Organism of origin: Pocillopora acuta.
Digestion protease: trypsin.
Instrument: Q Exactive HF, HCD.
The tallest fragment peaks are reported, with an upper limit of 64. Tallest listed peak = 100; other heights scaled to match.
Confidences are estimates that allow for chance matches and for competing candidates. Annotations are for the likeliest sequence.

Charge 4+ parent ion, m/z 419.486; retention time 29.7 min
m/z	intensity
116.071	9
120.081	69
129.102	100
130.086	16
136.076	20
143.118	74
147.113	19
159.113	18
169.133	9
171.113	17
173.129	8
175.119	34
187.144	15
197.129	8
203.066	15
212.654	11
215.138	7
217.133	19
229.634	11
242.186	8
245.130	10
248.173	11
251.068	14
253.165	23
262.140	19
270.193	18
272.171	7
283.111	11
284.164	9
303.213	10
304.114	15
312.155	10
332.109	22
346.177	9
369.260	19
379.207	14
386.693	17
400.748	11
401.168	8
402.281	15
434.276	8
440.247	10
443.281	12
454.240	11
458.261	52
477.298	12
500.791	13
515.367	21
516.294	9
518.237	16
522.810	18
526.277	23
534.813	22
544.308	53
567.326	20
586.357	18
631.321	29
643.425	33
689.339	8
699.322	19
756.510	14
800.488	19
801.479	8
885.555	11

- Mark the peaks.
  120.081	F immonium
129.102	y1-H2O
130.086	y1-NH3
147.113	y1
229.634	y4^2+
253.165	b2-NH3
262.140	y2
270.193	b2
312.155	internal PVD
346.177	internal PFT
369.260	b3
400.748	y7^2+
440.247	y4-H2O
458.261	y4
516.294	b4
518.237	internal RVM[Oxidation]D
522.810	y9^2+
567.326	b5-CH4SO
586.357	y5
631.321	b5
800.488	y7

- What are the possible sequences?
  IRVM[Oxidation]DPFTLKPVDK, 0.99

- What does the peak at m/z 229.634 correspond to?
  m/z: 229.634 | Ion: y4^2+ | Description: the last 4 residues (PVDK), charge 2+

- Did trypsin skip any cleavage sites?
  Missed cleavages: 1; C-terminal to R2.

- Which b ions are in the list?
  b2, b3, b4 and b5.

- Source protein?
  Transketolase (pdam_00003282, A0A3M6TIH2, Pocillopora damicornis), residues 533 to 546; it is shared, with other genes numbering 1.